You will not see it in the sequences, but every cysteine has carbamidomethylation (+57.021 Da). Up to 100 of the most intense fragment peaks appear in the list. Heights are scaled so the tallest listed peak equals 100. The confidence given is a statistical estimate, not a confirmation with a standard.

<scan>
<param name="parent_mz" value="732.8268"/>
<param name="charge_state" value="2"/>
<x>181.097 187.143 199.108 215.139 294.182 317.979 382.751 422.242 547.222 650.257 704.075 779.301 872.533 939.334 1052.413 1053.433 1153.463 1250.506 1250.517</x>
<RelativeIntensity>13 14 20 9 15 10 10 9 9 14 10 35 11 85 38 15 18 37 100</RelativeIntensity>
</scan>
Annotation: 650.257 = y5; 779.301 = y6 +E; 939.334 = y7 +C; 1052.413 = y8 +I; 1153.463 = y9 +T; 1250.517 = y10 +P; 215.139 = b2 +LT; 294.182 = b3-H2O; 187.143 = a2; 181.097 = internal-TP-H2O; 199.108 = internal-TP
Peptide call: LTPTICEEDACR, 99%
Modifications: only the fixed ones
Chemical formula: C58H97N17O23S2
Precursor error: +0.4 ppm
Organism: Trichoplusia ni
Observed mass: 1463.639 Da
Cleavage: one end was not made by the enzyme
Residues the ladder does not order: L1-T2, E8-R12

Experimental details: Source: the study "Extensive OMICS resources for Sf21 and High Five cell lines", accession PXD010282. The study covers Spodoptera frugiperda and Trichoplusia ni. Digestion enzyme: trypsin. Charge deconvolution was applied to those fragments whose charge was readable.